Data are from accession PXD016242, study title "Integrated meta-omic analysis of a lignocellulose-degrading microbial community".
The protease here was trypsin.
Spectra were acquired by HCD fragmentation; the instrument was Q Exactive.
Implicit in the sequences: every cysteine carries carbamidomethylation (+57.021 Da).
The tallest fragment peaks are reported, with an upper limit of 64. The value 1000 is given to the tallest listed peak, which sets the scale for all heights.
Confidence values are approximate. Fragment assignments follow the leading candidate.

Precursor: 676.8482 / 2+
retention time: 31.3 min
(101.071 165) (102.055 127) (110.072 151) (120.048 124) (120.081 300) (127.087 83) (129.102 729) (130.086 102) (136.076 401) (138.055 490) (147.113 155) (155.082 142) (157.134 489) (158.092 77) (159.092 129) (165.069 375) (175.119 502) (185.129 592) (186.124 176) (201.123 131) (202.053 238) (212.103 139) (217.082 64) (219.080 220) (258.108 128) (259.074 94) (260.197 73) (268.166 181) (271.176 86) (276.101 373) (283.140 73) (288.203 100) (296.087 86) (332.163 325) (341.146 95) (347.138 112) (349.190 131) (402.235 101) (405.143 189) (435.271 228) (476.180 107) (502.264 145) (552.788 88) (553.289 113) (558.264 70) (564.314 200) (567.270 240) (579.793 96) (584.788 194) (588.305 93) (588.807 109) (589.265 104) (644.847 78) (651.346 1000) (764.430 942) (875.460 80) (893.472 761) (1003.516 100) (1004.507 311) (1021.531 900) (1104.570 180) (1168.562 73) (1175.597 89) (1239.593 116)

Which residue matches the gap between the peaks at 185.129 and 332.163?
Measured gap 147.034 versus residue mass 147.035: a match to methionine (M) with oxidation.

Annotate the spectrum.
175.119: y1 +R | 288.203: y2 +L | 435.271: y3 +F | 564.314: y4 +E | 651.346: y5 +S | 764.430: y6 +I | 893.472: y7 +E | 1021.531: y8 +Q | 1168.562: y9 +M[Oxidation] | 584.788: y9 2+ | 1239.593: y10 +A | 185.129: b2 +IA | 332.163: b3 +M[Oxidation] | 589.265: b5 +QE | 158.092: y1-NH3 | 271.176: y2-NH3 | 875.460: y7-H2O | 1003.516: y8-H2O | 1004.507: y8-NH3 | 502.264: y8-H2O 2+ | 1104.570: y9-CH4SO | 552.788: y9-CH4SO 2+ | 1175.597: y10-CH4SO | 268.166: b3-CH4SO | 157.134: a2 | 644.847: precursor-CH4SO 2+ | 201.123: internal IS | 217.082: internal SE | 219.080: internal AM[Oxidation] | 258.108: internal QE | 276.101: internal M[Oxidation]Q | 347.138: internal AM[Oxidation]Q | 405.143: internal M[Oxidation]QE | 476.180: internal AM[Oxidation]QE | 101.071: imm. Q | 102.055: imm. E | 120.081: imm. F | 553.289: y9-CH4SO 2+ isotope

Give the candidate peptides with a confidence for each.
IAM[Oxidation]QEISEFLR
Confidence: confident
Could also be: none

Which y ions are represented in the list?
y1, y2, y3, y4, y5, y6, y7, y8, y9 and y10.

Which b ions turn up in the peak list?
b2, b3 and b5.

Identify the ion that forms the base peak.
The identity of the m/z 651.346 peak is y5: the last 5 residues (SEFLR), charge 1+.

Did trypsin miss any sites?
No missed sites.